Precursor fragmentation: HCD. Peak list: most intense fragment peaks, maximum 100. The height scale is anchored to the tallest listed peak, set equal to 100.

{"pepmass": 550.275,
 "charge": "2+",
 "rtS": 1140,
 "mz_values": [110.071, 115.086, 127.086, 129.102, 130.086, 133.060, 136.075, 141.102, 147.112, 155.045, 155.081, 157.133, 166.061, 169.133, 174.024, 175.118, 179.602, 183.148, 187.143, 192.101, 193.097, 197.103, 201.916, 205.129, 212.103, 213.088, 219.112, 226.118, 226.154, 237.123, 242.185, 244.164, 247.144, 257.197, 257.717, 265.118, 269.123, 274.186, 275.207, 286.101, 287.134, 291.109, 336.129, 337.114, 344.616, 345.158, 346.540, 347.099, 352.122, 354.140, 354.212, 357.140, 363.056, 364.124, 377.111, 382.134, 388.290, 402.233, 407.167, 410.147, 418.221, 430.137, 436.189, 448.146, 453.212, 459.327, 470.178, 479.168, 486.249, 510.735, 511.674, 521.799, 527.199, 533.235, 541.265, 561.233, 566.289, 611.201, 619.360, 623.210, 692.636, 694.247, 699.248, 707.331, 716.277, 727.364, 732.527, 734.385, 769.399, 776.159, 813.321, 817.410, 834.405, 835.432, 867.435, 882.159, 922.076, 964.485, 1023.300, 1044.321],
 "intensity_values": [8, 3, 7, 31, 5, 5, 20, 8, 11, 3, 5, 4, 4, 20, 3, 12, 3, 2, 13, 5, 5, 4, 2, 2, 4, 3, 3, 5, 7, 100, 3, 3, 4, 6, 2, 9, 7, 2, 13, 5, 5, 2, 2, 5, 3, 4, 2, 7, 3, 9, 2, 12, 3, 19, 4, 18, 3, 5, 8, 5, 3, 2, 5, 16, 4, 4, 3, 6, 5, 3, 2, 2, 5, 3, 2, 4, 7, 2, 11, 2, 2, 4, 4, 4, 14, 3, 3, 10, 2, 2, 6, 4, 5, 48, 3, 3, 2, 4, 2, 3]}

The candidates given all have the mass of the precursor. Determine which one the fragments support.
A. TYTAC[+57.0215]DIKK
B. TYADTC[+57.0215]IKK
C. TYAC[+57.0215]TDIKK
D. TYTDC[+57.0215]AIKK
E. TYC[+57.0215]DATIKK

The answer is D.

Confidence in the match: 0.99
Peaks accounted for: 237.12 is a2, 835.43 is y7, 129.10 is y1-H2O, 136.08 is immonium Y, 448.15 is internal-TDC[+57.0215]A, 275.21 is y2, 147.11 is y1, 619.36 is y5, 734.39 is y6, 265.12 is b2, 347.10 is internal-DC[+57.0215]A, 257.20 is y2-H2O, 130.09 is y1-NH3, 694.25 is b6-H2O, 459.33 is y4, 345.16 is internal-C[+57.0215]AI, 377.11 is internal-TDC[+57.0215], 418.22 is y7^2+, 388.29 is y3, 541.27 is p-H2O^2+, 623.21 is b5-H2O